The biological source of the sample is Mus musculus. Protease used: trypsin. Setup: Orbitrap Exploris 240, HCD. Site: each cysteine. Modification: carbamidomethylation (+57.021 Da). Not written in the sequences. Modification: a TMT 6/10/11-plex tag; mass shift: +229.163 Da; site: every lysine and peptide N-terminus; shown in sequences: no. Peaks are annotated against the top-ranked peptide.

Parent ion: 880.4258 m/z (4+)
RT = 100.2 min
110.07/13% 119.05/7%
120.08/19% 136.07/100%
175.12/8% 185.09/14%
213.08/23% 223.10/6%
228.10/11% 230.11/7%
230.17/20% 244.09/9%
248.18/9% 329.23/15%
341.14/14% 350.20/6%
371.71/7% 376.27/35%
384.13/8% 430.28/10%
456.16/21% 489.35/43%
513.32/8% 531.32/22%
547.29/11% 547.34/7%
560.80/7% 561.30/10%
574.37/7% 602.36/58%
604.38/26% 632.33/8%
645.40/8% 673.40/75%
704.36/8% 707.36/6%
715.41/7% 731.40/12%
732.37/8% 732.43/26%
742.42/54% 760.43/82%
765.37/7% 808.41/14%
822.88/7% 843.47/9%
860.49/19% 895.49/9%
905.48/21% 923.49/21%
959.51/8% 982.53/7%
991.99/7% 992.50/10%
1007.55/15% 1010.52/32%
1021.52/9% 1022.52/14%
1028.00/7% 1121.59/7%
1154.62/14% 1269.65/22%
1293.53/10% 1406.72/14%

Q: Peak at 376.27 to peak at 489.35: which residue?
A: The step is 113.08; leucine or isoleucine (L/I) has residue mass 113.08 and matches it.

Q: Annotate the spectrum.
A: 376.27 [y1], 489.35 [y2], 604.38 [y3], 732.43 [y4], 860.49 [y5], 1007.55 [y6], 1154.62 [y7], 1269.65 [y8], 991.99 [y14++], 329.23 [b1], 430.28 [b2], 531.32 [b3], 602.36 [b4], 673.40 [b5], 760.43 [b6], 923.49 [b7], 1010.52 [b8], 715.41 [y4-NH3], 843.47 [y5-NH3], 513.32 [b3-H2O], 742.42 [b6-H2O], 905.48 [b7-H2O], 992.50 [b8-H2O], 574.37 [a4], 645.40 [a5], 895.49 [a7], 982.53 [a8], 185.09 [internal SP], 213.08 [internal PD], 230.11 [internal AAS], 244.09 [internal DQ], 341.14 [internal PDQ], 384.13 [internal MHD], 456.16 [internal PDQD], 110.07 [immonium H], 120.08 [immonium F], 136.07 [immonium Y], 230.17 [cleaved tag]

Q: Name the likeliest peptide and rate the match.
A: VTTAASYSPDQDAGFLQMHDFFQQDLK - 0.99